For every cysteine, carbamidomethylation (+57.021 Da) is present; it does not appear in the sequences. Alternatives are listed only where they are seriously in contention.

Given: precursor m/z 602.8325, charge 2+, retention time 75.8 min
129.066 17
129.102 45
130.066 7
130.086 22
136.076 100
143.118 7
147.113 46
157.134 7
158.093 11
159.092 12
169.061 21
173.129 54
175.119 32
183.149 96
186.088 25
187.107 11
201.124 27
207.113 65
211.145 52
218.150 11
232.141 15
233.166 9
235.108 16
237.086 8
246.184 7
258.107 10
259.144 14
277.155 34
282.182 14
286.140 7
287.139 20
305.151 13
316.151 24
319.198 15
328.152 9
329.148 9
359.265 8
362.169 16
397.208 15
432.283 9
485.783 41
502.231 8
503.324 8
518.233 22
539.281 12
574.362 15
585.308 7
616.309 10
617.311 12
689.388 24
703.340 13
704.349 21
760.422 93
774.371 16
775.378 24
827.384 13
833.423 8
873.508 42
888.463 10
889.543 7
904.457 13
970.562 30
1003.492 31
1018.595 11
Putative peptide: AYPLADAALTAK
Match probability: 99%
Chemical formula: C55H89N13O17
Monoisotopic mass: 1203.6499 Da
Matched intensity: 47%
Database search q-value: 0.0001
Protein: Ribosomal protein L7Ae (692972, Q2F5L8)
Observed mass: 1203.650 Da
Residues whose order the peaks leave open: A1-Y2
Annotated peaks:
147.113	y1
218.150	y2
319.198	y3
432.283	y4
503.324	y5
574.362	y6
689.388	y7
760.422	y8
873.508	y9
970.562	y10
485.783	y10^2+
235.108	b2
129.102	y1-18
130.086	y1-17
201.124	y2-17
207.113	a2
258.107	int(ADA)
282.182	int(PLA)
329.148	int(ADAA)
397.208	int(PLAD)
539.281	int(PLADAA)
136.076	imm. Y

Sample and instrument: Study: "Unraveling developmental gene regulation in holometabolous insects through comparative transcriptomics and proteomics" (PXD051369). The sample was taken from Bombyx mori. Conditions of this sample: material: whole animal; time: egg, freshly laid (white); stage: egg. Enzymatic digestion was performed using trypsin. Instrument = Orbitrap Exploris 480; fragmentation = HCD.